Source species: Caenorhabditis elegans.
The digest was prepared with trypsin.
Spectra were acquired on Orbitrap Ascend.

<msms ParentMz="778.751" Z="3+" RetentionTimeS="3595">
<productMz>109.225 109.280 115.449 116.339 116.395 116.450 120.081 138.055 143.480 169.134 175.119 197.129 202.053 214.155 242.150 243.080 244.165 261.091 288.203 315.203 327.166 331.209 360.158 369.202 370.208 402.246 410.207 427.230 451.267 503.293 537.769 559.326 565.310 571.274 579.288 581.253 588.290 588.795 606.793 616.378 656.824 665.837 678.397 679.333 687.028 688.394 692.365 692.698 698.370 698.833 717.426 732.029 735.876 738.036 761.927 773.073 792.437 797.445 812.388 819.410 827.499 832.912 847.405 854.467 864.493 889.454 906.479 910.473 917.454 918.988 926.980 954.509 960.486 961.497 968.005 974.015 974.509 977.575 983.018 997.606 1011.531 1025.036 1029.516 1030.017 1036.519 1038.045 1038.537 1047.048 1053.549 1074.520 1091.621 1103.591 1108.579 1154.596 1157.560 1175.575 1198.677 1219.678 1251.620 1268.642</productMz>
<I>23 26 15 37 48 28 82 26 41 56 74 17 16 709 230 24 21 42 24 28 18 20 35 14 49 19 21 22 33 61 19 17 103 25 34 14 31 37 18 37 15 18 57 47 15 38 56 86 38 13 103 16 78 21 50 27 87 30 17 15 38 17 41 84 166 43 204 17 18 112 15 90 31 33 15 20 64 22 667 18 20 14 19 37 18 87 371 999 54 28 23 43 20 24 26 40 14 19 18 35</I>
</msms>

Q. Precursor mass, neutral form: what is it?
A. Subtract 1.00728 from the m/z and multiply the result by 3: 2333.231 Da.

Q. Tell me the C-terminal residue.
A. That is arginine (R).

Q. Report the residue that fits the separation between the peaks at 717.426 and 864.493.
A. It works out to 147.067, which fits phenylalanine (F) (residue mass 147.068).

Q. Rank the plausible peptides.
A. [Carbamidomethyl]-AIQGAENAFRQNLFTLTAGVR (confidence 85%); or another sequence or form (confidence 15%)

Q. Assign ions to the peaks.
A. 120.081 = immonium F, 175.119 = y1+, 214.155 = a2+, 242.150 = b2+, 331.209 = y3+, 370.208 = b3+, 402.246 = y4+, 410.207 = b4-NH3+, 427.230 = b4+, 503.293 = y5+, 616.378 = y6+, 679.333 = b12++, 688.394 = y12++, 698.370 = y19+++, 717.426 = y7+, 735.876 = b13++, 761.927 = y13++, 773.073 = parent-NH3+++, 797.445 = y14++, 812.388 = b8+, 854.467 = y15++, 864.493 = y8+, 910.473 = y16-NH3++, 918.988 = y16++, 954.509 = y17++, 974.015 = y18-H2O++, 974.509 = y18-NH3++, 977.575 = y9+, 983.018 = y18++, 1038.045 = y19-H2O++, 1038.537 = y19-NH3++, 1047.048 = y19++, 1091.621 = y10+, 1103.591 = y20++, 1219.678 = y11+